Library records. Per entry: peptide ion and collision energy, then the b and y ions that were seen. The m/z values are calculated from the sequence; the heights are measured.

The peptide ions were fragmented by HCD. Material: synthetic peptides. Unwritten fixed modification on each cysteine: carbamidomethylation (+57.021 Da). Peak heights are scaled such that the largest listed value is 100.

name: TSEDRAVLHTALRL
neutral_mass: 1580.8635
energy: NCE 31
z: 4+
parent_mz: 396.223
data:
  132.10: 11  # y1
  189.09: 14  # b2
  288.20: 5  # y2
  355.72: 31  # y6++
  383.91: 3  # y10+++
  401.29: 20  # y3
  422.25: 18  # y11+++
  465.27: 14  # y12+++
  472.32: 42  # y4
  494.28: 68  # y13+++
  505.26: 5  # b9++
  573.37: 100  # y5
  575.36: 4  # y10++
  632.88: 4  # y11++
  710.43: 20  # y6
  823.51: 3  # y7

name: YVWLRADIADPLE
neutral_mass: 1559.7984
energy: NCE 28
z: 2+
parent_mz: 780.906
data:
  148.06: 9  # y1
  261.14: 13  # y2
  263.14: 11  # b2
  358.20: 100  # y3
  449.22: 4  # b3
  473.22: 17  # y4
  509.28: 3  # b8++
  544.26: 3  # y5
  544.80: 1  # b9++
  602.31: 12  # b10++
  650.84: 10  # b11++
  707.38: 2  # b12++
  718.40: 2  # b5
  789.44: 2  # b6
  904.47: 13  # b7
  999.51: 5  # y9
  1017.55: 14  # b8
  1088.59: 22  # b9
  1112.59: 4  # y10
  1203.62: 92  # b10
  1298.67: 9  # y11
  1300.67: 4  # b11
  1413.75: 2  # b12

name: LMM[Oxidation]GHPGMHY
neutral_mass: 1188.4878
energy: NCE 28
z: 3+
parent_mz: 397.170
data:
  182.08: 25  # y1
  245.13: 8  # b2
  293.63: 2  # b5++
  302.63: 24  # y5++
  319.14: 31  # y2
  370.66: 1  # b7++
  371.16: 15  # y6++
  392.17: 3  # b3
  399.67: 11  # y7++
  450.18: 5  # y3
  473.19: 74  # y8++
  507.20: 34  # y4
  538.71: 88  # y9++
  586.25: 9  # b5
  604.25: 100  # y5
  741.31: 5  # y6
  798.34: 21  # y7
  871.36: 3  # b8
  945.37: 4  # y8

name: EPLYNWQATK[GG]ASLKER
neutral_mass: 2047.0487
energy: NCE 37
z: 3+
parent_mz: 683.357
data:
  175.12: 55  # y1
  227.10: 15  # b2
  304.16: 11  # y2
  340.19: 13  # b3
  432.26: 29  # y3
  523.80: 11  # y8++
  545.34: 25  # y4
  559.32: 11  # y9++
  632.37: 81  # y5
  703.41: 100  # y6
  716.39: 26  # y11++
  773.41: 15  # y12++
  945.55: 30  # y7
  1046.60: 44  # y8
  1117.63: 80  # y9
  1245.69: 28  # y10

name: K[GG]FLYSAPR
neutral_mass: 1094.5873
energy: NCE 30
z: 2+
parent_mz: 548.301
data:
  175.12: 4  # y1
  272.17: 12  # y2
  343.21: 10  # y3
  390.21: 17  # b2
  430.24: 32  # y4
  503.30: 22  # b3
  593.30: 59  # y5
  666.36: 7  # b4
  706.39: 100  # y6
  753.39: 2  # b5
  824.43: 3  # b6
  853.46: 34  # y7

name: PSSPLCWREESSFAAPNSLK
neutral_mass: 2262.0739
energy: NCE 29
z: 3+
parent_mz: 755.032
data:
  147.11: 19  # y1
  185.09: 29  # b2
  260.20: 7  # y2
  272.12: 20  # b3
  347.23: 6  # y3
  558.32: 41  # y5
  629.36: 11  # y6
  700.40: 15  # y7
  708.81: 6  # b12++
  782.35: 6  # b13++
  811.40: 13  # y14++
  847.47: 5  # y8
  853.39: 4  # b15++
  891.42: 31  # y15++
  934.50: 5  # y9
  947.96: 13  # y16++
  996.49: 100  # y17++
  1002.45: 4  # b18++
  1040.00: 73  # y18++
  1083.52: 64  # y19++

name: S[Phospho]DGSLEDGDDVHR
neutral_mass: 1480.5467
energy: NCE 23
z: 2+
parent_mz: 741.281
data:
  175.12: 20  # y1
  283.03: 4  # b2
  312.18: 20  # y2
  340.05: 8  # b3
  411.25: 16  # y3
  427.09: 17  # b4
  526.27: 21  # y4
  528.24: 13  # y9++
  540.17: 6  # b5
  571.76: 27  # y10++
  600.27: 100  # y11++
  641.30: 7  # y5
  657.78: 22  # y12++
  669.21: 4  # b6
  698.32: 59  # y6
  784.24: 12  # b7
  813.35: 72  # y7
  942.39: 73  # y8
  956.29: 4  # b9
  1055.48: 36  # y9
  1071.32: 5  # b10
  1142.51: 9  # y10
  1199.53: 3  # y11
  1307.44: 9  # b12

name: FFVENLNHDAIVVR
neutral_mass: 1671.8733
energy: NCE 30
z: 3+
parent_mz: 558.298
data:
  175.12: 7  # y1
  274.19: 2  # y2
  295.14: 23  # b2
  373.26: 5  # y3
  405.24: 6  # y7++
  462.26: 5  # y8++
  486.34: 3  # y4
  518.80: 4  # y9++
  557.38: 8  # y5
  575.82: 20  # y10++
  640.34: 38  # y11++
  672.40: 11  # y6
  689.88: 100  # y12++
  763.41: 31  # y13++
  809.46: 11  # y7
  923.51: 13  # y8
  1036.59: 3  # y9
  1150.63: 3  # y10

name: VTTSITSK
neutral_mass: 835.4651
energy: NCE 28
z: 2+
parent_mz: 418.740
data:
  147.11: 11  # y1
  201.12: 32  # b2
  234.14: 7  # y2
  302.17: 2  # b3
  318.68: 2  # y6++
  335.19: 16  # y3
  369.21: 2  # y7++
  448.28: 7  # y4
  535.31: 20  # y5
  636.36: 100  # y6
  737.40: 59  # y7

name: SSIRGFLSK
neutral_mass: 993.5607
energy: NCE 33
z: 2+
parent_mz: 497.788
data:
  147.11: 74  # y1
  175.07: 6  # b2
  234.14: 89  # y2
  288.16: 6  # b3
  324.68: 2  # b6++
  347.23: 8  # y3
  381.22: 1  # b7++
  410.76: 4  # y7++
  424.73: 3  # b8++
  444.26: 13  # b4
  454.27: 5  # y8++
  494.30: 2  # y4
  501.28: 7  # b5
  551.32: 8  # y5
  648.35: 71  # b6
  707.42: 7  # y6
  761.43: 100  # b7
  848.46: 56  # b8
  907.54: 2  # y8

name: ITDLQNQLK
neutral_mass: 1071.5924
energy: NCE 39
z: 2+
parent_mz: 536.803
data:
  147.11: 41  # y1
  215.14: 64  # b2
  260.20: 43  # y2
  330.17: 60  # b3
  372.22: 7  # y6++
  388.26: 39  # y3
  443.25: 4  # b4
  502.30: 100  # y4
  630.36: 49  # y5
  685.35: 2  # b6
  743.44: 64  # y6
  813.41: 5  # b7
  858.47: 82  # y7
  959.52: 66  # y8

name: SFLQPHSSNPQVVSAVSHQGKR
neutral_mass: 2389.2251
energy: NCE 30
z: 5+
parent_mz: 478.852
data:
  175.12: 16  # y1
  235.11: 35  # b2
  313.18: 6  # y5++
  323.85: 1  # y9+++
  348.19: 14  # b3
  356.70: 25  # y6++
  356.87: 2  # y10+++
  360.24: 14  # y3
  406.23: 20  # y7++
  441.75: 24  # y8++
  464.93: 13  # y13+++
  476.25: 10  # b4
  485.26: 100  # y9++
  488.29: 15  # y4
  499.74: 19  # b9++
  534.80: 62  # y10++
  548.26: 6  # b10++
  584.33: 38  # y11++
  612.29: 6  # b11++
  625.35: 13  # y5
  712.38: 41  # y6
  811.45: 13  # y7
  882.49: 6  # y8
  969.52: 15  # y9
  998.47: 16  # b9
  1068.59: 2  # y10

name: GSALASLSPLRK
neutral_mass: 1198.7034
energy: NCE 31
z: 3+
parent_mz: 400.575
data:
  145.06: 24  # b2
  147.11: 9  # y1
  216.10: 10  # b3
  257.18: 20  # y4++
  300.70: 15  # y5++
  303.21: 4  # y2
  329.18: 2  # b4
  400.75: 26  # y7++
  416.30: 8  # y3
  436.27: 39  # y8++
  492.81: 16  # y9++
  513.35: 100  # y4
  528.33: 7  # y10++
  600.38: 97  # y5
  800.50: 49  # y7
  871.54: 39  # y8

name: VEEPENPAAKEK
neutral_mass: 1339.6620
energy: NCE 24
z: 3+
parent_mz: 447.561
data:
  147.11: 3  # y1
  229.12: 50  # b2
  276.16: 3  # y2
  322.19: 16  # y6++
  358.16: 10  # b3
  379.21: 5  # y7++
  404.25: 3  # y3
  443.74: 3  # y8++
  455.21: 2  # b4
  475.29: 12  # y4
  492.26: 100  # y9++
  546.32: 5  # y5
  556.78: 40  # y10++
  584.26: 5  # b5
  621.30: 39  # y11++
  643.38: 28  # y6
  698.30: 8  # b6
  757.42: 9  # y7
  886.46: 3  # y8
  983.52: 7  # y9